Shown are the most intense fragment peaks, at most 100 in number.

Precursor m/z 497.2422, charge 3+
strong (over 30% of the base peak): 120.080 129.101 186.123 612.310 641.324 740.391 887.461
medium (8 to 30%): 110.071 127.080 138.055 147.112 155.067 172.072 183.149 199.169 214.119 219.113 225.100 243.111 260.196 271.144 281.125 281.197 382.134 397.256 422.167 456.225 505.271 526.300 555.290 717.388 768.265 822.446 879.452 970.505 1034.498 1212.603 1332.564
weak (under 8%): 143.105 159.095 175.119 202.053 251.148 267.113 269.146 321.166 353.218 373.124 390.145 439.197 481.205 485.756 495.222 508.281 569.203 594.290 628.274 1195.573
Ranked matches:
* NVGNAM[Oxidation]FVDEHLK, probability 99%
Modifications: oxidation on M6; Formula: C64H100N18O21S; Theoretical neutral mass: 1488.7031 Da; Precursor mass error: +1.1 ppm; Matched intensity: 59%; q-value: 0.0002; Neutral mass: 1488.705 Da; Cleavage: one end was not made by the enzyme
Peak annotations: y1 147.112, y2 260.196, y3 397.256, y4 526.300, y5 641.324, y5^2 321.166, y6 740.391, y7 887.461, y8 1034.498, b2 214.119, b3 271.144, b5 456.225, y1-H2O 129.101, y8-CH4SO 970.505, y11-CH4SO 1212.603, b5-NH3 439.197, a2 186.123, int(GN) 172.072, int(DEH) 382.134, int(GNAM[Oxidation]) 390.145, int(VDEH) 481.205, int(DEHL) 495.222, Imm-H 110.071, Imm-F 120.080

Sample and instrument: The digest was prepared with trypsin.